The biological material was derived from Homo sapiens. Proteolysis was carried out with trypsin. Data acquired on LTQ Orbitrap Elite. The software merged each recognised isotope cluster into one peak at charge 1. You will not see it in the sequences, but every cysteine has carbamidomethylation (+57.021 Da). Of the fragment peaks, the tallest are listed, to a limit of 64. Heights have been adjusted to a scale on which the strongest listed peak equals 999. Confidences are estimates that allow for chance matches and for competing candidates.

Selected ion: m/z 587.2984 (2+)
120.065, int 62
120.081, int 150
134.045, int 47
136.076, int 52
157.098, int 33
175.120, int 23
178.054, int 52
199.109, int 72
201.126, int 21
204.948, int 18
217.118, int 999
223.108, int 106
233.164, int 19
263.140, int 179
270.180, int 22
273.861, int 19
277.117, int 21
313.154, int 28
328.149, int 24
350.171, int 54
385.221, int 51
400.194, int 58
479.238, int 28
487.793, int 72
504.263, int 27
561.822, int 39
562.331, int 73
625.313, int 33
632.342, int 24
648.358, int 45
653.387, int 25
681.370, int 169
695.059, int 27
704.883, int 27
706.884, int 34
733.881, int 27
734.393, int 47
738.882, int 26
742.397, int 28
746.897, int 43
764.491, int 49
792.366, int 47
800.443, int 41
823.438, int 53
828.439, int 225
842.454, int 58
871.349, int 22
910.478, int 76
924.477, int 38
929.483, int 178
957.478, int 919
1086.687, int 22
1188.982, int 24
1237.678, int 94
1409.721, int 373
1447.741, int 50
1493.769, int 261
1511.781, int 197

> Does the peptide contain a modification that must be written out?
No, none to report.

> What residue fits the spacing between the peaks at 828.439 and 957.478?
The interval measures 129.039 and matches glutamate (E), residue mass 129.043.

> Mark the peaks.
ion	m/z
y1	120.065
y2	217.118
b3	385.221
b7	681.370
b8	828.439
b9	957.478
b9^2	479.238
y2-18	199.109
y3-18	328.149
a2	201.126
a8	800.443
a9	929.483
int. FE	277.117
F immonium	120.081

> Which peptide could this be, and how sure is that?
DIRPGAAFEPT
Chance of being right: 0.99
Not ruled out: none found

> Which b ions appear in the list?
b3, b7, b8 and b9.

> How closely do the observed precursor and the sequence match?
Calculated m/z: 587.2986; error: -0.3 ppm.